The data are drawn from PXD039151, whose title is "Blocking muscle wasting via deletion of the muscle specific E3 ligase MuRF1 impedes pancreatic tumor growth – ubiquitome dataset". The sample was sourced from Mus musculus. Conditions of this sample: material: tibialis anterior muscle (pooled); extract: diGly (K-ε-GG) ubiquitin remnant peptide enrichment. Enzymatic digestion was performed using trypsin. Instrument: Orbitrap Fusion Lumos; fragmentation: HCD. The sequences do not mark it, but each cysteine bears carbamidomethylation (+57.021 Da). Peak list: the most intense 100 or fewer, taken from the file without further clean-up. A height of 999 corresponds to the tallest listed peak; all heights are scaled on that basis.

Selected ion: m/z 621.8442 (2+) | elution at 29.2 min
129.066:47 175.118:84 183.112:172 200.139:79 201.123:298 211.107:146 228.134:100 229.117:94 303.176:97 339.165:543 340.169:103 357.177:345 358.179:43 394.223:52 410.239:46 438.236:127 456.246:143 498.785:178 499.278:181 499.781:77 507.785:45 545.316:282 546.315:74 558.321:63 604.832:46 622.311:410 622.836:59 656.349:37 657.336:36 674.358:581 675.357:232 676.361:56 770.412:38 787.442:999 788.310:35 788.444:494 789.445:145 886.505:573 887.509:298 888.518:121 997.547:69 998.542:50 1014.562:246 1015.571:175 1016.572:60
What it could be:
* EVQVIEK(gg)QR (confidence 99%)
Formula: C52H91N17O18; Matched intensity: 89%; Cleavages seen: 7 of 8; From protein: Titin (Ttn, A2ASS6); Neutral mass: 1241.674 Da
Annotated peaks:
175.12 y1
200.14 int VQ-CO
201.12 a2
211.11 b2-H2O
228.13 int VQ
229.12 b2
303.18 y2
339.17 b3-H2O
340.17 b3-H2O isotope
357.18 b3
358.18 b3 isotope
394.22 y5^2
438.24 b4-H2O
456.25 b4
498.79 y7-H2O^2
499.28 y7-NH3^2
499.78 y7-NH3^2 isotope
507.79 y7^2
545.32 y3
546.32 y3 isotope
656.35 y4-H2O
657.34 y4-NH3
674.36 y4
675.36 y4 isotope
676.36 y4 2nd isotope
770.41 y5-NH3
787.44 y5
788.44 y5 isotope
789.45 y5 2nd isotope
886.51 y6
887.51 y6 isotope
888.52 y6 2nd isotope
997.55 y7-NH3
998.54 y7-NH3 isotope
1014.56 y7
1015.57 y7 isotope
1016.57 y7 2nd isotope